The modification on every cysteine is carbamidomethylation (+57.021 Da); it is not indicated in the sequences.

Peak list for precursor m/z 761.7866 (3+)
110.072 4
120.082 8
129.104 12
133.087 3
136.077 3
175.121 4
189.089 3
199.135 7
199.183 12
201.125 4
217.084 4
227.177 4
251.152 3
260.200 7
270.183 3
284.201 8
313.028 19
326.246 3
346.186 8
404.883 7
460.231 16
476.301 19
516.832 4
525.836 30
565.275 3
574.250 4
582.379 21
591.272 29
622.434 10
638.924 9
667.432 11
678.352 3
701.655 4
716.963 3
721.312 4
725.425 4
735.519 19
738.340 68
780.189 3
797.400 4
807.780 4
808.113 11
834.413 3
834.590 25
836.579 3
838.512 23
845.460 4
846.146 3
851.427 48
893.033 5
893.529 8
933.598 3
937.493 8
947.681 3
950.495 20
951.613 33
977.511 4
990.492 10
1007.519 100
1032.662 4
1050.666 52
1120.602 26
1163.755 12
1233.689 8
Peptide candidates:
* DTPKLGLLLVILGVIFMNGNR 99%
Modified residues: none | Mass error: +8.5 ppm | Explained intensity: 73% | Source protein: Melanoma-associated antigen D1 (MAGED1, Q9Y5V3) | Residues: 556-576 | Species: Homo sapiens
What each peak is: 120.082 is imm F; 175.121 is y1; 189.089 is a2; 199.183 is int LL-CO; 217.084 is b2; 227.177 is int LL; 270.183 is int LGV; 284.201 is int LGL; 326.246 is int LLV; 346.186 is y3; 460.231 is y4; 476.301 is b9^2; 516.832 is b10-H2O^2; 525.836 is b10^2; 574.250 is y5-NH3; 582.379 is b11^2; 591.272 is y5; 622.434 is int PKLGLL; 638.924 is b12^2; 667.432 is b13^2; 716.963 is b14^2; 721.312 is y6-NH3; 725.425 is b7; 738.340 is y6; 838.512 is b8; 851.427 is y7; 950.495 is y8; 990.492 is y9-NH3; 1007.519 is y9; 1032.662 is b10-H2O; 1050.666 is b10; 1120.602 is y10; 1163.755 is b11; 1233.689 is y11

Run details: Sampled organism(s): Homo sapiens. The proteins had been digested by trypsin. Fragmentation mode: HCD.